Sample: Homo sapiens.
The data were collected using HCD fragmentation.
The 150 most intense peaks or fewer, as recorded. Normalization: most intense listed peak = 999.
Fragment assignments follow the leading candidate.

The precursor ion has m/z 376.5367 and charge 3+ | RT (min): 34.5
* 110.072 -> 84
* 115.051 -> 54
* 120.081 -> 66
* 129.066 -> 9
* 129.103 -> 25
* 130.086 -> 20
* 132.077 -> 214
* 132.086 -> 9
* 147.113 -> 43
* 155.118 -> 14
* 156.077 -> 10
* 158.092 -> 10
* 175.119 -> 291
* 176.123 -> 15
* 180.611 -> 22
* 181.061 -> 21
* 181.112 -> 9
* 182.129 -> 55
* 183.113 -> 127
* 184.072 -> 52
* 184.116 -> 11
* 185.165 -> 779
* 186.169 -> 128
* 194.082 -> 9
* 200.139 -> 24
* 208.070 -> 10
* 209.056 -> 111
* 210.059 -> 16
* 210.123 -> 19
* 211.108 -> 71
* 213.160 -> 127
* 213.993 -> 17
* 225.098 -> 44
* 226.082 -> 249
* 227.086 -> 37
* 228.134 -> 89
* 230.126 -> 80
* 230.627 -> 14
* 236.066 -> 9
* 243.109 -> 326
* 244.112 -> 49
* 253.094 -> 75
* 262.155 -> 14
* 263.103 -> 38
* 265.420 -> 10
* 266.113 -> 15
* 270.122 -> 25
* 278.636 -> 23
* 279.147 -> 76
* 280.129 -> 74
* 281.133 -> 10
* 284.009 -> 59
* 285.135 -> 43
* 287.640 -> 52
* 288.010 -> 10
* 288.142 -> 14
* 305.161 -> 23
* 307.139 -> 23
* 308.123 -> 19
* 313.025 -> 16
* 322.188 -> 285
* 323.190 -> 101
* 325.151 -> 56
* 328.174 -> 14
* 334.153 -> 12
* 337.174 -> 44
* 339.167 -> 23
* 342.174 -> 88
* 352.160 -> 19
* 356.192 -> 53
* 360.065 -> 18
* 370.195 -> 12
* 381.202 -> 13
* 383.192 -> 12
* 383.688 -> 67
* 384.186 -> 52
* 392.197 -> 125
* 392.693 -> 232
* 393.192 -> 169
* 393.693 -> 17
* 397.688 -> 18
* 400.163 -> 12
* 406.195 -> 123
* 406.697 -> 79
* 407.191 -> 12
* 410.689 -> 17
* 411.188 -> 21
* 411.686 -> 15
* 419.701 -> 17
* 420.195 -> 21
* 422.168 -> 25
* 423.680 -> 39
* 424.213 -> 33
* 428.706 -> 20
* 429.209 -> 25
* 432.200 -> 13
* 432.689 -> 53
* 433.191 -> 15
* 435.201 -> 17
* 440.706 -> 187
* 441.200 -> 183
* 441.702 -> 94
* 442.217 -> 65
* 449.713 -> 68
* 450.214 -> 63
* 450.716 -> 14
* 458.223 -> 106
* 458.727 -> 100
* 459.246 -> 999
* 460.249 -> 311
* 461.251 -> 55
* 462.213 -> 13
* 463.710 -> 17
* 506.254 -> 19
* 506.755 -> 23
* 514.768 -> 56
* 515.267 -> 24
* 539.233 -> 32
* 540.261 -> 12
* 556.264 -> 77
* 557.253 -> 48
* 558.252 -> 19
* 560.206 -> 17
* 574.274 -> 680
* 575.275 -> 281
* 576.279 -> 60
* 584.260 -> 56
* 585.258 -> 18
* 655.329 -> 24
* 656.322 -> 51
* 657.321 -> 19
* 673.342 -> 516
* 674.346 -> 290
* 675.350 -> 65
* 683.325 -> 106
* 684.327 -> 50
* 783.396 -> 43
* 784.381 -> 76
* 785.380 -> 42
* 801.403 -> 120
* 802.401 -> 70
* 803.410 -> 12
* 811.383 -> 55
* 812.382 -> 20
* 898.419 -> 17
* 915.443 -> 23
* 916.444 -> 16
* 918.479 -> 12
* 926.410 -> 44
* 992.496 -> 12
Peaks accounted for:
110.072: immonium H
120.081: immonium F
158.092: y1-17
175.119: y1
176.123: y1+i
185.165: a2
186.169: a2+i
200.139: internal-LN-28
213.160: b2
225.098: internal-DH-28
228.134: internal-LN
230.126: y3^2
230.627: y3^2+i
243.109: internal-NQ
244.112: internal-NQ+i
253.094: internal-DH
278.636: y4-18^2
285.135: internal-HF
287.640: y4^2
288.142: y4^2+i
305.161: y2-17
322.188: y2
323.190: y2+i
337.174: y5^2
342.174: internal-NQV
352.160: internal-VDH
356.192: internal-LNQ
392.197: y6-18^2
392.693: y6-17^2
393.192: y6-17^2+i
393.693: y6-17^2+2i
400.163: internal-DHF
442.217: y3-17
449.713: y7-17^2
450.214: y7-17^2+i
450.716: y7-17^2+2i
458.223: y7^2
458.727: y7^2+i
459.246: y3
460.249: y3+i
461.251: y3+2i
506.254: y8-17^2
506.755: y8-17^2+i
514.768: y8^2
515.267: y8^2+i
556.264: y4-18
574.274: y4
575.275: y4+i
576.279: y4+2i
655.329: y5-18
673.342: y5
674.346: y5+i
675.350: y5+2i
783.396: y6-18
784.381: y6-17
785.380: y6-17+i
801.403: y6
802.401: y6+i
803.410: y6+2i
898.419: y7-17
915.443: y7
916.444: y7+i
Candidate: VLNQVDHFR 99%
Theoretical neutral mass: 1126.5883 Da
Error: -0.1 ppm
Protein's organism: Homo sapiens
Residues the ladder does not order: none